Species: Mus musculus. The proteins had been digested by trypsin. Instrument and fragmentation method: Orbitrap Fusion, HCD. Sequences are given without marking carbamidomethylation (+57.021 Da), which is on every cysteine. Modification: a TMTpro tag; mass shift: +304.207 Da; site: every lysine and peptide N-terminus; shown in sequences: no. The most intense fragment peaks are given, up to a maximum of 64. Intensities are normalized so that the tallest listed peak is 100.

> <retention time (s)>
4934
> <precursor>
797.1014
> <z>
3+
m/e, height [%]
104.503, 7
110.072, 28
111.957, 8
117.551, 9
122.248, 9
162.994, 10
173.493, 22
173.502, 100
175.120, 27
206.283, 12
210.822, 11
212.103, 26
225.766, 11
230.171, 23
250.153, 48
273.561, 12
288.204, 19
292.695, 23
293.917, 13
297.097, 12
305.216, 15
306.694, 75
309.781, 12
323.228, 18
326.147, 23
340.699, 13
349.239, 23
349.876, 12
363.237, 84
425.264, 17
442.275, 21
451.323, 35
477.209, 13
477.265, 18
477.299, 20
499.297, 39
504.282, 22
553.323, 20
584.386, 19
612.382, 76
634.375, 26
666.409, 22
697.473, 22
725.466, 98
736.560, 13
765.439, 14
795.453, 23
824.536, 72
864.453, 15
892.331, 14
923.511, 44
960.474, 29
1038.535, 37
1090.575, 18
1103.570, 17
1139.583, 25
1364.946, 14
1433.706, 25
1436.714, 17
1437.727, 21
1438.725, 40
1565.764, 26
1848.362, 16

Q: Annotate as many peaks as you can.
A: [(175.120, "y1"), (288.204, "y2"), (425.264, "y3"), (553.323, "y4"), (666.409, "y5"), (795.453, "y6"), (923.511, "y7"), (1038.535, "y8"), (1139.583, "y9"), (1565.764, "y13"), (442.275, "b1"), (499.297, "b2"), (250.153, "b2++"), (612.382, "b3"), (306.694, "b3++"), (725.466, "b4"), (363.237, "b4++"), (824.536, "b5"), (584.386, "a3"), (697.473, "a4"), (212.103, "PN internal"), (326.147, "PNN internal"), (110.072, "Imm-H"), (305.216, "tag ion")]

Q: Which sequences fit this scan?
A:
1) HGLLVPNNTTDQELQHIR, almost certain
Likely also present: TLDVNQDSELR/2 at m/z 797.43, with y4 504.282, b3 634.375, y8 960.474, b7 1090.575